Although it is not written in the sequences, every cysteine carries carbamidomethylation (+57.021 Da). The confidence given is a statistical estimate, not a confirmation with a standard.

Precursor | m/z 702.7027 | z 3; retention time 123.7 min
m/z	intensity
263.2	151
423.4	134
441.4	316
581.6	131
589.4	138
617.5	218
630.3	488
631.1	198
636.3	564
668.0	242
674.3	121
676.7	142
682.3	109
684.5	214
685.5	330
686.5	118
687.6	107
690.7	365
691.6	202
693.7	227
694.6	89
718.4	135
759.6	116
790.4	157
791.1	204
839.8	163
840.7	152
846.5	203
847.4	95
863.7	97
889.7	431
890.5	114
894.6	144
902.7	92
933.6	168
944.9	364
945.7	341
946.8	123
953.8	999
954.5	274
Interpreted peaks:
589.4: y4
718.4: y5 +E
846.5: y6 +Q
790.4: y13++
839.8: y14++ +V
889.7: y15++ +V
953.8: y16++ +Q
636.3: y16+++
581.6: b11++
759.6: b14++ +VQE
847.4: y6 isotope
Putative peptide: TVQVVPHITDAVQEWVER, 0.90
Monoisotopic mass: 2105.0906 Da
Precursor mass error: -2.0 ppm
Bond coverage: 8 of 17
Observed mass: 2105.086 Da

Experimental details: The sample was taken from Magallana gigas. The sample: material: gill mitochondria; extract: phosphoprotein-enriched mitochondrial proteins. Protease: trypsin. Tandem mass spectra were obtained by CID. Fragment tolerance: 0.5 m/z.